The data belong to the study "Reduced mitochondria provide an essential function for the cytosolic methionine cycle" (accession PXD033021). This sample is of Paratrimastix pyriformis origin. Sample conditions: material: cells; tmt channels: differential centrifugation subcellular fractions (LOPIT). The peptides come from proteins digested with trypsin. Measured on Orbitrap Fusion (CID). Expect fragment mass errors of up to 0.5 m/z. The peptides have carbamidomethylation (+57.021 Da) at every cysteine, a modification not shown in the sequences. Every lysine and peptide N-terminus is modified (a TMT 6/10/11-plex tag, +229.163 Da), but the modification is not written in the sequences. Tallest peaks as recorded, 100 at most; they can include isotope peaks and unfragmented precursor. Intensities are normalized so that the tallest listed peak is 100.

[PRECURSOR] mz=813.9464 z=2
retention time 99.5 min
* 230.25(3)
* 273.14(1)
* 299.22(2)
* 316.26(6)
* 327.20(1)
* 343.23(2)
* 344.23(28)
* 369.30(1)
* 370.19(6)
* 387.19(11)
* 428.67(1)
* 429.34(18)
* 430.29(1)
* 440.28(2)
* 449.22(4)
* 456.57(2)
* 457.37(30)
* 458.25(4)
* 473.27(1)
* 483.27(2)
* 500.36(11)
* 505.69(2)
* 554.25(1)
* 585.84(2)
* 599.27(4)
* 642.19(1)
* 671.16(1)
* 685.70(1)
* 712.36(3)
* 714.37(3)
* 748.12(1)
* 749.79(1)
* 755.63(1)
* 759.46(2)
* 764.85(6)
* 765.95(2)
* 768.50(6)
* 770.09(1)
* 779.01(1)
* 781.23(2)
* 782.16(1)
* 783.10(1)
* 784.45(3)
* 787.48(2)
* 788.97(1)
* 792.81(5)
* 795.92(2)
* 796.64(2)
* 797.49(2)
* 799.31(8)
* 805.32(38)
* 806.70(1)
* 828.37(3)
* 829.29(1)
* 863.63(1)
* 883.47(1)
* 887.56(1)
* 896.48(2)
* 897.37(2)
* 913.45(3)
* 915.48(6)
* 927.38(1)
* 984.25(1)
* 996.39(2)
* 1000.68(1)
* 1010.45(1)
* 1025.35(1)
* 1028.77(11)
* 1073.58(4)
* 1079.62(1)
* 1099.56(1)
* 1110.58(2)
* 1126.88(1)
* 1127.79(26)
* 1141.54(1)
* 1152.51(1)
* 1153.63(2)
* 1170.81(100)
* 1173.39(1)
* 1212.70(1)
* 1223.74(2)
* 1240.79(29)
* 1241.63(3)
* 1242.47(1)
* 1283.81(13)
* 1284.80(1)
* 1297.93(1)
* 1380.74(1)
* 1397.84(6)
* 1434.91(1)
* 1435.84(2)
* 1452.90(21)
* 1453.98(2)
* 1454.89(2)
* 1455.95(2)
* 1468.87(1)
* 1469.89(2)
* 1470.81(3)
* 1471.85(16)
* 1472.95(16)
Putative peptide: NLPCNSLVLPDR (99%)
Modified residues: only the fixed ones | Elemental formula: C67[13C]4H120N19[15N]O21S | Intensity explained: 71% | Cleavages seen: 10 of 11 | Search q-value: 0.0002 | From protein: Eukaryotic translation initiation factor 3 subunit B (PAPYR_5684, A0ABQ8UJ95) | Position in protein: 445-456 | Species: Paratrimastix pyriformis | Stretches of unproven order: P10-D11
Interpreted peaks:
316.26  a1+
344.23  b1+
370.19  y3-NH3+
387.19  y3+
429.34  a2+
440.28  b2-NH3+
457.37  b2+
458.25  b2+ isotope
483.27  y4-NH3+
500.36  y4+
599.27  y5+
712.36  y6+
714.37  b4+
805.32  precursor-H2O++
828.37  b5+
829.29  b5+ isotope
897.37  b6-H2O+
913.45  y8+
915.48  b6+
1028.77  b7+
1073.58  y9+
1127.79  b8+
1170.81  y10+
1240.79  b9+
1241.63  b9+ isotope
1283.81  y11+
1284.80  y11+ isotope
1452.90  b11+
1453.98  b11+ isotope